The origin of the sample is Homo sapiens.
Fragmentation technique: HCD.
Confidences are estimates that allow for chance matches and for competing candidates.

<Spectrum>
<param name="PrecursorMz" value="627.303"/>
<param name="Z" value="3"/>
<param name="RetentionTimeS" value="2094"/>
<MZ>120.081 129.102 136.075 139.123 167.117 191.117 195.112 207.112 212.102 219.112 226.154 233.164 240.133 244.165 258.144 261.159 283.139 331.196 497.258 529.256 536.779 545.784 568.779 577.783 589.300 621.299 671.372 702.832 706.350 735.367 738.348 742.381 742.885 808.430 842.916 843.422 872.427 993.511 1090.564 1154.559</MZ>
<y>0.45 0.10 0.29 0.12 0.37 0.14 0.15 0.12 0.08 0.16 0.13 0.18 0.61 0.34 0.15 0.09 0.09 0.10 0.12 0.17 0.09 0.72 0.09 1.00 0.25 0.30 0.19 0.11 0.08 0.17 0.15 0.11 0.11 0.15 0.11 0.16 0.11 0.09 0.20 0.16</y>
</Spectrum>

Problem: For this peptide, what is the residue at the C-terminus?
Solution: K, that is, lysine.

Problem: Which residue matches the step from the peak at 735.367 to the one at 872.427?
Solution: Gap: 137.060 | Match: histidine (H) | Residue mass: 137.059

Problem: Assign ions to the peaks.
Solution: 120.08 is immonium F, 129.10 is y1-H2O, 136.08 is immonium Y, 191.12 is int(FA-CO), 212.10 is int(PGG), 219.11 is int(FA), 226.15 is y2-H2O, 233.16 is int(LF-CO), 240.13 is b3-H2O, 244.17 is y2, 258.14 is b3, 261.16 is int(LF), 283.14 is int(PGGA), 331.20 is y3, 497.26 is y11-CH4SO++, 529.26 is y11++, 545.78 is y12-CH4SO++, 568.78 is y12-H2O++, 577.78 is y12++, 589.30 is y13-CH4SO++, 621.30 is y13++, 671.37 is y7-CH4SO, 702.83 is y14++, 706.35 is y15-CH4SO++, 735.37 is y7, 738.35 is y15++, 808.43 is y8-CH4SO, 872.43 is y8, 993.51 is y11-CH4SO, 1090.56 is y12-CH4SO, 1154.56 is y12

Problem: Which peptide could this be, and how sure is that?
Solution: GSLFAYSPGGAHGM[+15.9949]LSSPK, 99%

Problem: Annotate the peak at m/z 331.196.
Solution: m/z 331.196 is labelled y3, which refers to the last 3 residues (SPK), charge 1+.

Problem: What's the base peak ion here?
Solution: m/z 577.783 = y12++; the last 12 residues (PGGAHGMLSSPK), charge 2+.

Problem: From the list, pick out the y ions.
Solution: y2, y3, y7, y8, y11, y12, y13, y14 and y15.